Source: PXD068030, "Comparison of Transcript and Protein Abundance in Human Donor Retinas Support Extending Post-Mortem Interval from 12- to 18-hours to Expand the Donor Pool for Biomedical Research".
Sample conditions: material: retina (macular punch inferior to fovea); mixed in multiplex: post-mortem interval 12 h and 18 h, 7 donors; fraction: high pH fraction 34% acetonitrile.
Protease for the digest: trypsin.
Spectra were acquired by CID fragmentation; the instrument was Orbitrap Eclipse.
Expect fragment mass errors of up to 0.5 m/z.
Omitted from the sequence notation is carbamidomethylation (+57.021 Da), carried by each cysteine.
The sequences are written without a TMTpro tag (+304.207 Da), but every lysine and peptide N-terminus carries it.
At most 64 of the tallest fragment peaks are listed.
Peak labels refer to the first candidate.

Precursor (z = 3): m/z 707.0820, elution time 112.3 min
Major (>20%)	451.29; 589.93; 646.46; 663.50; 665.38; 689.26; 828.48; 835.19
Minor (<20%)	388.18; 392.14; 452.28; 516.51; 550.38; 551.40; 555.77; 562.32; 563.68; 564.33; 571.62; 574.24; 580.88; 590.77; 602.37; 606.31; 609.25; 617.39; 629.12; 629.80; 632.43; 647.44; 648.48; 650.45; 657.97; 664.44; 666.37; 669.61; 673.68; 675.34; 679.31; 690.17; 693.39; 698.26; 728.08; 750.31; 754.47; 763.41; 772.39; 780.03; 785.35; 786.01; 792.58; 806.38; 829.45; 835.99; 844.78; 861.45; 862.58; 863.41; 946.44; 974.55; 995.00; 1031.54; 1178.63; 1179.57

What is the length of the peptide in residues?
The peptide has 13 residues.

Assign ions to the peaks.
y_1 = 451.29, y_2 = 550.38, y_3 = 665.38, y_4 = 828.48, y_8^2 = 629.80, b_5 = 861.45, b_6 = 974.55, b_7 = 1031.54, b_7^2 = 516.51, b_8 = 1178.63, b_8^2 = 589.93, b_9^2 = 646.46, b_10^2 = 728.08, b_11^2 = 785.35, b_12^2 = 835.19, a_3 = 606.31, y_1 iso1 = 452.28, y_2 iso1 = 551.40, y_3 iso1 = 666.37, y_4 iso1 = 829.45, b_5 iso1 = 862.58, b_8 iso1 = 1179.57

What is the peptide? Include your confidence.
ELSNILGFIYDVK (very high, 99%)

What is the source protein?
Glutamate receptor ionotropic, kainate 1 (GRIK1, P39086), residues 485 to 497.

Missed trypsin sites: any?
Missed sites: 0.

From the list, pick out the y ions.
y1, y2, y3, y4 and y8.